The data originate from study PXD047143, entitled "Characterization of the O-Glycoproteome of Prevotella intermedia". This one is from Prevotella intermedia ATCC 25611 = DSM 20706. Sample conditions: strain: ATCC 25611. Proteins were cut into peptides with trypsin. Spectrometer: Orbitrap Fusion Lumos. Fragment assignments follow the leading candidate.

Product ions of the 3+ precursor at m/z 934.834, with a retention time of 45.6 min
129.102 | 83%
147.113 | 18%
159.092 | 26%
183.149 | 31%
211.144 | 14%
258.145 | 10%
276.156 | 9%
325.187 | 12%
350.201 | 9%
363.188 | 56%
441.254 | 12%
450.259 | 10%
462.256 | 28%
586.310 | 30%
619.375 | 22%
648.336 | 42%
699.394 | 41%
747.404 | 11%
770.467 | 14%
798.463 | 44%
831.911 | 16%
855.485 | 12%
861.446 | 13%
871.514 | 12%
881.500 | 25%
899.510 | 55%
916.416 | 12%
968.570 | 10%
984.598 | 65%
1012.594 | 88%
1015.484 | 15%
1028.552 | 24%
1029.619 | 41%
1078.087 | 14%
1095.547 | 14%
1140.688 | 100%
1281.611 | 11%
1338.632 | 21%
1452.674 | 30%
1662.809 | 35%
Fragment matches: y1 147.113, y2 276.156, y3 363.188, y4 462.256, y5 648.336, y6 747.404, y7 861.446, y9 1095.547, y11 1281.611, y12 1338.632, y13 1452.674, y15 1662.809, y15++ 831.911, b5 586.310, b6 699.394, b6++ 350.201, b7 798.463, b8 899.510, b8++ 450.259, b9 1012.594, b10 1140.688, b11++ 619.375, b19++ 1028.552, b20++ 1078.087, y1-H2O 129.102, y2-H2O 258.145, b8-H2O 881.500, b8-H2O++ 441.254, a7 770.467, a8 871.514, a9 984.598, internal-PI-CO 183.149, internal-PI 211.144, internal-PIN 325.187, immonium W 159.092
Top hit: RFPNAIVTIKPINGGESFNVWVSEK (prob. 99%)
PTMs: none
Matched intensity: 92%
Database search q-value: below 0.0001
Measured neutral mass: 2801.480 Da
Order not shown by the fragments: R1-A5, G15-E16, S17-F18